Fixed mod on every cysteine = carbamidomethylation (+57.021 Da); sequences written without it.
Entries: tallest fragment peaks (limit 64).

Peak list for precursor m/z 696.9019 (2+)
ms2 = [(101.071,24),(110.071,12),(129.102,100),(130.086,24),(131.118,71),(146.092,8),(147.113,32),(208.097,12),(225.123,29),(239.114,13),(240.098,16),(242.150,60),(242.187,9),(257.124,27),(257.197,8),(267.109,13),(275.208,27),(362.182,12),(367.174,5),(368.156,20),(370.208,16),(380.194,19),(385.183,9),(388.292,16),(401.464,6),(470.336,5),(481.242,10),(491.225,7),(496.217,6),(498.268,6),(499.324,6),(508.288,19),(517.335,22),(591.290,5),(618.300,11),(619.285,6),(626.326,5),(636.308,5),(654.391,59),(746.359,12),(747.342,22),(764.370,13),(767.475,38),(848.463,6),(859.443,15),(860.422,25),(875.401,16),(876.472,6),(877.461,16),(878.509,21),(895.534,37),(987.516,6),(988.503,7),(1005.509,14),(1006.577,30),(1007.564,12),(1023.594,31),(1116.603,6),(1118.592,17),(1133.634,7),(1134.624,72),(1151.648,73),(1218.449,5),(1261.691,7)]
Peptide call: LQQQQLHELKK
Confidence: secure
Runners-up: -
Mods: none | Chemical formula: C61H105N19O18 | Precursor error: +0.5 ppm | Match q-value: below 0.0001 | Source protein: ATP synthase F1 subunit epsilon (G4VN13) | Protein's organism: Schistosoma mansoni | Residues whose order the peaks leave open: L1-Q2
Fragment assignments: 101.071 (imm. Q) | 110.071 (imm. H) | 129.102 (y1-H2O+) | 130.086 (y1-NH3+) | 147.113 (y1+) | 225.123 (b2-NH3+) | 239.114 (HE-CO internal) | 242.150 (b2+) | 242.187 (LK internal) | 257.124 (QQ internal) | 257.197 (y2-H2O+) | 267.109 (HE internal) | 275.208 (y2+) | 362.182 (LHE-H2O internal) | 370.208 (b3+) | 380.194 (LHE internal) | 385.183 (QQQ internal) | 388.292 (y3+) | 481.242 (b4-NH3+) | 498.268 (b4+) | 499.324 (y4-H2O+) | 508.288 (HELK internal) | 517.335 (y4+) | 626.326 (b5+) | 654.391 (y5+) | 767.475 (y6+) | 859.443 (b7-NH3+) | 876.472 (b7+) | 878.509 (y7-NH3+) | 895.534 (y7+) | 1005.509 (b8+) | 1006.577 (y8-NH3+) | 1023.594 (y8+) | 1118.592 (b9+) | 1133.634 (y9-H2O+) | 1134.624 (y9-NH3+) | 1151.648 (y9+) | 1261.691 (y10-H2O+)

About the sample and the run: The sample under study is from Schistosoma mansoni. Experimental condition: material: esophageal fragment; time: adult, 45 days after mouse infection. The digest was prepared with trypsin.